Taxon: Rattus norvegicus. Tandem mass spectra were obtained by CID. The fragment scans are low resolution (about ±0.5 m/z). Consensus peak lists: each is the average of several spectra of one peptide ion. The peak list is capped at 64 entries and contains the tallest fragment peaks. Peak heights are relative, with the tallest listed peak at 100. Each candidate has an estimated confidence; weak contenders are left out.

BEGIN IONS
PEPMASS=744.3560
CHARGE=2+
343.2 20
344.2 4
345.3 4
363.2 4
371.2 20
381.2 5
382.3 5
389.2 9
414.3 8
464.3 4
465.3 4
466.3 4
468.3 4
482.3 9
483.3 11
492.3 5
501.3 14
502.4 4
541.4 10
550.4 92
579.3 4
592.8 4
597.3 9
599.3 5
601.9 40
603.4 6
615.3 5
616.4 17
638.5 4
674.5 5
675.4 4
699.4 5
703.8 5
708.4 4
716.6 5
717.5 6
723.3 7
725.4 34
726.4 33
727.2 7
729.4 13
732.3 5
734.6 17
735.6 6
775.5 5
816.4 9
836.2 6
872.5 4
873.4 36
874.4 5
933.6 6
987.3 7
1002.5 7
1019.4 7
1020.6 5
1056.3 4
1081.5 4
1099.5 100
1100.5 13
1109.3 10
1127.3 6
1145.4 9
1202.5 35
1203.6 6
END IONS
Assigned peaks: 343.2 = y3 +PVK, 414.3 = y4 +A, 501.3 = y5 +S, 616.4 = y6 +D, 729.4 = y7 +I, 816.4 = y8 +S, 873.4 = y9 +G, 1002.5 = y10 +E, 1099.5 = y11 +P, 550.4 = y11++, 1202.5 = y12 +C, 601.9 = y12++, 389.2 = b4, 615.3 = b6 +PE, 987.3 = b10, 1145.4 = b12 +SA, 483.3 = y5-H2O, 599.3 = y6-NH3, 1081.5 = y11-H2O, 541.4 = y11-H2O++, 371.2 = b4-H2O, 468.3 = b5-H2O, 597.3 = b6-H2O, 1056.3 = b11-H2O, 502.4 = y5 M+1, 874.4 = y9 M+1, 1100.5 = y11 M+1, 1203.6 = y12 M+1
Interpretation: EGVCPEGSIDSAPVK, 99%
PTMs: none
Calculated monoisotopic mass: 1486.6974 Da
Intensity explained: 67%
Bond coverage: 10 of 14
Organism: Rattus norvegicus
Residues whose order the peaks leave open: E1-V3, P13-K15